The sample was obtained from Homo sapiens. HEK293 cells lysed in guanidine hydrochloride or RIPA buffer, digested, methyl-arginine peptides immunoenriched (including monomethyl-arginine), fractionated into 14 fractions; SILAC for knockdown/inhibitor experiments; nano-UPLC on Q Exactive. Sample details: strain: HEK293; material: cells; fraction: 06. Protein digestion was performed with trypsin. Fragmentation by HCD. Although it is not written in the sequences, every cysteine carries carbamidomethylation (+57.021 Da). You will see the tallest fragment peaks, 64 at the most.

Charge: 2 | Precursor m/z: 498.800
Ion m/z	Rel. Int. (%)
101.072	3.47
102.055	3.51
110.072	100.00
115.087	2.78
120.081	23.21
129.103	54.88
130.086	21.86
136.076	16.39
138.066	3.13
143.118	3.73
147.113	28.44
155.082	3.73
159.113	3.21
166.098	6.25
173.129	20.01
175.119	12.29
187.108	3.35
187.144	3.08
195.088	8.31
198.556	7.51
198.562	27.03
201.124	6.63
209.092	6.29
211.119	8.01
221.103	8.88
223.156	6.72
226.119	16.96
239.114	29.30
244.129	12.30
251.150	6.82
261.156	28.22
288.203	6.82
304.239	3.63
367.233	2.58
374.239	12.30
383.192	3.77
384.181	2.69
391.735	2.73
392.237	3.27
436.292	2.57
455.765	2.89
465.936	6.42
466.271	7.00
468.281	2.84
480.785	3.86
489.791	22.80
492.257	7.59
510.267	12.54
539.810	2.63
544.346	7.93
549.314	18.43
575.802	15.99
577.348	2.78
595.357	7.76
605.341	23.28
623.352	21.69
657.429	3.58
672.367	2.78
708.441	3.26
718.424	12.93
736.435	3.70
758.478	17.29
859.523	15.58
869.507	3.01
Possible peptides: {"HTTLGLLNK": "99%"}
Formula: C44H77N13O13; Theoretical neutral mass: 995.5764 Da; Matched intensity: 61%; Cleavages seen: 8 of 8; Protein: Max-interacting protein 1 (MXI1, P50539); Stretches of unproven order: none
Assignments:
  110.07 immonium H
  129.10 y1-H2O
  239.11 b2
  147.11 y1
  261.16 y2
  605.34 b6-H2O
  489.79 parent-H2O 2+
  130.09 y1-NH3
  623.35 b6
  758.48 y7
  859.52 y8
  718.42 b7-H2O
  510.27 b5
  374.24 y3
  244.13 y2-NH3
  221.10 b2-H2O
  211.12 a2
  544.35 y5
  595.36 a6
  492.26 b5-H2O
  736.44 b7
  657.43 y6
  708.44 a7